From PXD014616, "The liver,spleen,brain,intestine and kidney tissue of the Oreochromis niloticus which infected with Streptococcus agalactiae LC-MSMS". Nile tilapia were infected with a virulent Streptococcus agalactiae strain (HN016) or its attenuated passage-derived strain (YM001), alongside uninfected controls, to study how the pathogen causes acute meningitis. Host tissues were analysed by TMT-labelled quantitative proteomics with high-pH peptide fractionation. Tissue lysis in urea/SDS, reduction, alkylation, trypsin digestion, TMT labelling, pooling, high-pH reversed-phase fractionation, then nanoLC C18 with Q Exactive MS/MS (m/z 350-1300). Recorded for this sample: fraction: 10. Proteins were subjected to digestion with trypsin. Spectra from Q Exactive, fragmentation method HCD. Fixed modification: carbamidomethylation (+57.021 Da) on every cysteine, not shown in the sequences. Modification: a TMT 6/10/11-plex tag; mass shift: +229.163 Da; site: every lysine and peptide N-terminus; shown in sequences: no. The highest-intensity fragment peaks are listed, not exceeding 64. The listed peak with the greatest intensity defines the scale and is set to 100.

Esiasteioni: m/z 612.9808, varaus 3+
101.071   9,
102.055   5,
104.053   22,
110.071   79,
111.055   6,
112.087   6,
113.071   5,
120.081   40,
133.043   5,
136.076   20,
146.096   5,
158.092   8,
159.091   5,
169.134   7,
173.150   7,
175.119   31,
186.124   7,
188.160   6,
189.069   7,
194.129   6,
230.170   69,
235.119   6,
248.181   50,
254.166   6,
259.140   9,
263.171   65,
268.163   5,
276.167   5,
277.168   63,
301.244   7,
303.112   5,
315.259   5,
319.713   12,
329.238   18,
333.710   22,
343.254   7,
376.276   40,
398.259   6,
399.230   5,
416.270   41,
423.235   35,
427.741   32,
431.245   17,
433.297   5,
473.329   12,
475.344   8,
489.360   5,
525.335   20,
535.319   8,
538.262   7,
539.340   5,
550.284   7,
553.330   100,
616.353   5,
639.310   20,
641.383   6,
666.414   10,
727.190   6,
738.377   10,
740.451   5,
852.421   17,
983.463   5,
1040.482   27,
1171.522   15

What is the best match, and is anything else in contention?
VSHLMGMNVTDFTR 99%

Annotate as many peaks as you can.
104.053 (imm(M)) | 110.071 (imm(H)) | 112.087 (imm(R-NH3)) | 120.081 (imm(F)) | 158.092 (y1-NH3) | 175.119 (y1) | 189.069 (internal MG) | 230.170 (tag ion) | 259.140 (y2-NH3) | 268.163 (b3-H2O++) | 276.167 (y2) | 277.168 (b3++) | 301.244 (a1) | 303.112 (internal GMN) | 329.238 (b1) | 333.710 (b4++) | 398.259 (b2-H2O) | 399.230 (b5++) | 416.270 (b2) | 423.235 (y3) | 427.741 (b6++) | 525.335 (a3) | 535.319 (b3-H2O) | 538.262 (y4) | 550.284 (b8++) | 553.330 (b3) | 639.310 (y5) | 666.414 (b4) | 738.377 (y6) | 852.421 (y7) | 983.463 (y8) | 1040.482 (y9) | 1171.522 (y10)